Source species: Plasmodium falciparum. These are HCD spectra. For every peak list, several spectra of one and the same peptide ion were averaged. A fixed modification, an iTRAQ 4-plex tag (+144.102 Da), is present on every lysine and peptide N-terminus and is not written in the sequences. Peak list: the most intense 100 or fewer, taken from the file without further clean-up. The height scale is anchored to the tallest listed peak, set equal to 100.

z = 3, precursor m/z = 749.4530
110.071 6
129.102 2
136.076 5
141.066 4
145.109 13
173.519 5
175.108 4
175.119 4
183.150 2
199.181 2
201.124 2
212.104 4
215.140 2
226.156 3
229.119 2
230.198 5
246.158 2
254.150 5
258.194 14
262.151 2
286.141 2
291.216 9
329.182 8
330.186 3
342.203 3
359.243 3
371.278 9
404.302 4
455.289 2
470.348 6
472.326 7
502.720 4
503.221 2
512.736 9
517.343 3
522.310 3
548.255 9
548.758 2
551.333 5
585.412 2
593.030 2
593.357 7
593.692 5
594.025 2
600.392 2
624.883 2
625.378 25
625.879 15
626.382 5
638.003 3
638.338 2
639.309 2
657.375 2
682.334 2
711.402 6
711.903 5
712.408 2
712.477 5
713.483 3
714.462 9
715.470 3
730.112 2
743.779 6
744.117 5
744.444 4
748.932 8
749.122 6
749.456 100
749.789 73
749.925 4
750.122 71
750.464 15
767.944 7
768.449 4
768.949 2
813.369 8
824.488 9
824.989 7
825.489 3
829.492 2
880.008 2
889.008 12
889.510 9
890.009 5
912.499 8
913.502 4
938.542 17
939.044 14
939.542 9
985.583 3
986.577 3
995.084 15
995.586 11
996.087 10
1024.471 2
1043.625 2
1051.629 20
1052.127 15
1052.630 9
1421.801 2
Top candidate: LIVELIGDSEKNKLSR, probability 99%
Modifications: only the fixed ones
Calculated monoisotopic mass: 2245.3371 Da
Explained intensity: 67%
Bonds covered: 10 of 15
Order taken from the database: G7-D8, S9-E10, K11-L14
Fragment matches: y1 at 175.119, y2 at 262.151, y6^2+ at 517.343, y8^2+ at 625.378, y10 at 1421.801, y10^2+ at 711.402, y11^2+ at 767.944, y12^2+ at 824.488, y13^2+ at 889.008, y14^2+ at 938.542, y15^2+ at 995.084, b1 at 258.194, b2 at 371.278, b3 at 470.348, b5 at 712.477, y13-H2O^2+ at 880.008, a1 at 230.198, precursor-NH3^3+ at 743.779, precursor^3+ at 749.456, IGD internal at 286.141, IVE internal at 342.203, IVEL internal at 455.289, intact tag at 145.109, y8^2+ iso1 at 625.879, y8^2+ iso2 at 626.382, y10^2+ iso1 at 711.903, y10^2+ iso2 at 712.408, b5 iso1 at 713.483, precursor-NH3^3+ iso1 at 744.117, precursor-NH3^3+ iso2 at 744.444, precursor^3+ iso1 at 749.789, precursor^3+ iso2 at 750.122, precursor^3+ iso3 at 750.464, y11^2+ iso1 at 768.449, y11^2+ iso2 at 768.949, y12^2+ iso1 at 824.989, y12^2+ iso2 at 825.489, y13^2+ iso1 at 889.510, y13^2+ iso2 at 890.009, y14^2+ iso1 at 939.044, y14^2+ iso2 at 939.542, y15^2+ iso1 at 995.586, y15^2+ iso2 at 996.087